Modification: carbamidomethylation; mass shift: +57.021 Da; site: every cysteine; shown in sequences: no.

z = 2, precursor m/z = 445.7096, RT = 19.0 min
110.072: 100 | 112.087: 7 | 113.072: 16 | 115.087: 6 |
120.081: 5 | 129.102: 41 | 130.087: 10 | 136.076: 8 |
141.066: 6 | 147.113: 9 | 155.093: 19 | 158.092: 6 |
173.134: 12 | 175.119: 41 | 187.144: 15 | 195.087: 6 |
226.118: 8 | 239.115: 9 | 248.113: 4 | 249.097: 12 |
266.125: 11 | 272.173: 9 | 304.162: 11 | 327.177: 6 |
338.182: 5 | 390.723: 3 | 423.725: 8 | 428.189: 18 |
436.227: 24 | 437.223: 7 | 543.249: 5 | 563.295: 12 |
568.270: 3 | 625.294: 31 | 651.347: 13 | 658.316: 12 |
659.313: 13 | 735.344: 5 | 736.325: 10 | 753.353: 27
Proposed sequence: HQGYTER
Chance of being right: 99%
Formula: C37H55N13O13
Theoretical neutral mass: 889.4042 Da
Intensity explained: 48%
Bond coverage: 5 of 6
Neutral mass: 889.405 Da
Marked peaks: 175.12 [y1], 304.16 [y2], 568.27 [y4], 625.29 [y5], 753.35 [y6], 266.13 [b2], 158.09 [y1-NH3], 735.34 [y6-H2O], 736.33 [y6-NH3], 248.11 [b2-H2O], 249.10 [b2-NH3], 110.07 [immonium H], 112.09 [immonium R-NH3], 136.08 [immonium Y]

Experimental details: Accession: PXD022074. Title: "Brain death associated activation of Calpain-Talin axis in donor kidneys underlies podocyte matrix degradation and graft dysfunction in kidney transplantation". The analysed material came from Homo sapiens. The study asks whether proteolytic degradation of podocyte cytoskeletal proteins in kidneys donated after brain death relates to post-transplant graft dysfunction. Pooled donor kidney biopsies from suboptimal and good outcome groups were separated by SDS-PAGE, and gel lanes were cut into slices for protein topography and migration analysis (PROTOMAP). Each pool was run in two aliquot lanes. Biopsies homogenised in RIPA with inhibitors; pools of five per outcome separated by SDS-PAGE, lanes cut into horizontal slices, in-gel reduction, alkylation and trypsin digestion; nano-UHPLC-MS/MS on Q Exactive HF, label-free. Recorded for this sample: run type: fraction series; material: kidney cortex biopsy, pooled; fraction: gel slice 14. Enzyme used for proteolysis: trypsin. MS/MS acquired on Q Exactive HF.